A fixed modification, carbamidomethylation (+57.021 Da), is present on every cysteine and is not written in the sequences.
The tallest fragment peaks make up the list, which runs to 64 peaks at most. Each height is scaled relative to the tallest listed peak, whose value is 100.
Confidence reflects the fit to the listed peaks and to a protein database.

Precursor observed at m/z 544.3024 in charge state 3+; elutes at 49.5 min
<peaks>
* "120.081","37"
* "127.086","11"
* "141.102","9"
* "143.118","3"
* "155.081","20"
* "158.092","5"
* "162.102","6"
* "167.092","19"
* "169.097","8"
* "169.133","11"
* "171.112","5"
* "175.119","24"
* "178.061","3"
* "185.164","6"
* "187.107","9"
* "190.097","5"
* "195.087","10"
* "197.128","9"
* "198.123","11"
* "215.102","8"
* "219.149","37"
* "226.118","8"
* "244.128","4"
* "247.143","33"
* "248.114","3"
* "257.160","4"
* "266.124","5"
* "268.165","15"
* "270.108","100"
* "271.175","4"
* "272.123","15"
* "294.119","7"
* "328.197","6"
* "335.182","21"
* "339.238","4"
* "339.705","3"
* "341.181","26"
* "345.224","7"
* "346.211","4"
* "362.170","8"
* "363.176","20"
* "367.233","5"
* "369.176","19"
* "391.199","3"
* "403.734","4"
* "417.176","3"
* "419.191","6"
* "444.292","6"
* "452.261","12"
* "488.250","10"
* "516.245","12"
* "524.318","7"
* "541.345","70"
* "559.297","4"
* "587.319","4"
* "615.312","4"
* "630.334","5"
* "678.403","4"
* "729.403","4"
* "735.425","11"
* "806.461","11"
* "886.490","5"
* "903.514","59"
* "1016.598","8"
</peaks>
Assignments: 175.119 [y1], 345.224 [y3], 444.292 [y4], 541.345 [y5], 271.175 [y5++], 678.403 [y6], 339.705 [y6++], 735.425 [y7], 806.461 [y8], 403.734 [y8++], 903.514 [y9], 452.261 [y9++], 1016.598 [y10], 155.081 [b2], 270.108 [b3], 369.176 [b4], 516.245 [b5], 615.312 [b6], 158.092 [y1-NH3], 257.160 [y2-NH3], 328.197 [y3-NH3], 524.318 [y5-NH3], 886.490 [y9-NH3], 127.086 [a2], 341.181 [a4], 488.250 [a5], 587.319 [a6], 141.102 [internal PA-CO], 143.118 [internal VA-CO], 167.092 [internal GH-CO], 169.097 [internal PA], 169.133 [internal PV-CO], 171.112 [internal VA], 187.107 [internal DV-CO], 195.087 [internal GH], 197.128 [internal PV], 215.102 [internal DV], 219.149 [internal VF-CO], 226.118 [internal PAG], 247.143 [internal VF], 266.124 [internal AGH], 268.165 [internal PVA], 272.123 [internal GDV], 346.211 [internal VFV], 362.170 [internal DVF], 363.176 [internal PAGH], 367.233 [internal PVAV], 419.191 [internal GDVF], 559.297 [internal PAGHPV], 120.081 [immonium F]
Likeliest peptide: PGDVFVIPAGHPVAVR - highly likely
Modified residues: none
Formula: C76H119N21O19
Mass error: -8.4 ppm
Share of listed intensity explained: 90%
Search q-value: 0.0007
Observed mass: 1629.885 Da
Specificity: one end was not made by the enzyme
Residues the ladder does not order: P1-G2, A14-V15

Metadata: The proteins underwent trypsin digestion. The method of fragmentation was HCD.